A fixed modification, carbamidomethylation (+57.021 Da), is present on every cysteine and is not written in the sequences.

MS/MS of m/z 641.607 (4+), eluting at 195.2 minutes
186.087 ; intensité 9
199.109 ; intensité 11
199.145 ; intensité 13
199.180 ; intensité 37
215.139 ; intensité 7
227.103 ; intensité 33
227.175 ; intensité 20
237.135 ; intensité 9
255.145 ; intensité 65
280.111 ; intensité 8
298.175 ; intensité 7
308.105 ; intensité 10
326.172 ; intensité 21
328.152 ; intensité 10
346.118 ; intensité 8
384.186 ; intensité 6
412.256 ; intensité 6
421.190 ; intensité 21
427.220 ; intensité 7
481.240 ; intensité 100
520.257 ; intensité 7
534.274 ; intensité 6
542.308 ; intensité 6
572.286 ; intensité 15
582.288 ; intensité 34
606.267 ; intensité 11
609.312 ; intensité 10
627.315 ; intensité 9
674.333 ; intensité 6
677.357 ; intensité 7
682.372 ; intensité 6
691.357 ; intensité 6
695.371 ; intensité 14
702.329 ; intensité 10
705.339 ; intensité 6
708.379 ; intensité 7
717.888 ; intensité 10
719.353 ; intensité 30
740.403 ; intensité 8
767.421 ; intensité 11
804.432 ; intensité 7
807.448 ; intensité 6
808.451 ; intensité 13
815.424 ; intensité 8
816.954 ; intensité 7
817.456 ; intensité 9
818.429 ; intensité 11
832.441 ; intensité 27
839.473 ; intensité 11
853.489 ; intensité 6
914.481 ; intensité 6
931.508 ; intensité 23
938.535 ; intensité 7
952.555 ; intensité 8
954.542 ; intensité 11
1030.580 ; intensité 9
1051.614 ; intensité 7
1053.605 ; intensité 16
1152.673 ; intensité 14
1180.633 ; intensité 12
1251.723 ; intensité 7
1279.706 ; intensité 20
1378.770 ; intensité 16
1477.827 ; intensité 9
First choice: LLGQCFLVVVATRNPSLLTPEVH, 99%
Calculated mass: 2562.3992 Da; Intensity explained: 73%; Bonds covered: 15 of 22; Observed mass: 2562.399 Da; Cleavage: one end was not made by the enzyme; Stretches of unproven order: G3-Q4, T12-S16, V22-H23
Fragment assignments: y2 (255.145), y3 (384.186), y4 (481.240), y5 (582.288), y6 (695.371), y7 (808.451), y12++ (682.372), y13++ (717.888), y14++ (767.421), y15++ (816.954), b2 (227.175), b4 (412.256), b5 (572.286), b6 (719.353), b7 (832.441), b8 (931.508), b9 (1030.580), y2-H2O (237.135), y6-H2O (677.357), b6-NH3 (702.329), b8-NH3 (914.481), a2 (199.180), a6 (691.357), int(GQ) (186.087), int(TP) (199.109), int(VV) (199.145), int(LT) (215.139), int(PE) (227.103), int(CF-CO) (280.111), int(PSL) (298.175), int(CF) (308.105), int(PEV) (326.172), int(TPE) (328.152), int(GQC) (346.118), int(CFL) (421.190), int(TPEV) (427.220), int(CFLV) (520.257), y15++ isotope (817.456)

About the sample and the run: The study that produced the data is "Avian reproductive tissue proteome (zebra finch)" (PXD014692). Sampled organism(s): Taeniopygia guttata. Sample details: run type: fraction series; extract: RIPA buffer protein extract, SDS-PAGE in-gel tryptic digest. Protease: trypsin. Acquisition: HCD on Q Exactive.